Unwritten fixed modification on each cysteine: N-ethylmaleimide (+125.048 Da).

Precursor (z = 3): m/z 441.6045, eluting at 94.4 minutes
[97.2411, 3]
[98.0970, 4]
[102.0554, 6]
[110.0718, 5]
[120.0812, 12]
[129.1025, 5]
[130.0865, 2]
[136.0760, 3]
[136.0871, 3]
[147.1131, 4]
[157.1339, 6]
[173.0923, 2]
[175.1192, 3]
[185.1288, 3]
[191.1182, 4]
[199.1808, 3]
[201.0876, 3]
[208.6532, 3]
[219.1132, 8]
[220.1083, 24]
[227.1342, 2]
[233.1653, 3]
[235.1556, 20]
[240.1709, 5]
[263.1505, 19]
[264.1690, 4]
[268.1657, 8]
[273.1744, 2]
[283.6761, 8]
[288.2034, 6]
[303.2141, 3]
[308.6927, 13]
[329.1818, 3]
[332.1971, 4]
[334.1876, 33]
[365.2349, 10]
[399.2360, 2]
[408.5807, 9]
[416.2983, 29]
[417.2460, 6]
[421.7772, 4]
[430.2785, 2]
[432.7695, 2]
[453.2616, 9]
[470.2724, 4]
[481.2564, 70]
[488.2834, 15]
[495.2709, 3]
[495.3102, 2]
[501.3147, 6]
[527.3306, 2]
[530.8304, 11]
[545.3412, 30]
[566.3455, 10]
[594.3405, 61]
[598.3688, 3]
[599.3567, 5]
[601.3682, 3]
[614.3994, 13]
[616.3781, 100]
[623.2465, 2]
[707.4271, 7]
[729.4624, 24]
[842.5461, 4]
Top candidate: [Delta:H(2)C(2)]-VHAFIIAELRK
Confidence: 90%
PTMs: an acetaldehyde adduct on the N-terminus
Explained intensity: 80%
Cleavages seen: 10 of 10
Protein match: AT21416p (Past1, Q8T8W3)
Residues: 309-319
Order not fixed by the main ion series: none
Annotation: 98.0970 = a1 | 102.0554 = E immonium | 110.0718 = H immonium | 120.0812 = F immonium | 129.1025 = y1-H2O | 130.0865 = y1-NH3 | 147.1131 = y1 | 157.1339 = IA-CO internal | 173.0923 = AE-CO internal | 185.1288 = IA internal | 191.1182 = AF-CO internal | 201.0876 = AE internal | 208.6532 = y3++ | 219.1132 = AF internal | 235.1556 = a2 | 263.1505 = b2 | 264.1690 = y4-H2O++ | 273.1744 = y4++ | 303.2141 = y2 | 308.6927 = y5++ | 332.1971 = AFI internal | 334.1876 = b3 | 365.2349 = y6++ | 399.2360 = ELR internal | 416.2983 = y3 | 421.7772 = y7++ | 453.2616 = a4 | 470.2724 = AELR internal | 481.2564 = b4 | 495.3102 = y8++ | 527.3306 = y4-H2O | 530.8304 = y9++ | 545.3412 = y4 | 566.3455 = a5 | 594.3405 = b5 | 598.3688 = y5-H2O | 599.3567 = y10++ | 616.3781 = y5 | 707.4271 = b6 | 729.4624 = y6 | 842.5461 = y7

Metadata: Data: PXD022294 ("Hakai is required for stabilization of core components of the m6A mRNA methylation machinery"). This sample is of Drosophila melanogaster origin. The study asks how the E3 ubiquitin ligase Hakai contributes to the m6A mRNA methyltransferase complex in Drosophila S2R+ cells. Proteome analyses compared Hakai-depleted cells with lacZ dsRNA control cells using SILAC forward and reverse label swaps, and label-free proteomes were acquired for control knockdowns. Conditions of this sample: strain: S2R+; material: cells; silac mix: Hakai knockdown (heavy) vs lacZ control knockdown (light), forward. Protein digestion was performed with trypsin. Precursors were fragmented using HCD; instrument: Q Exactive Plus.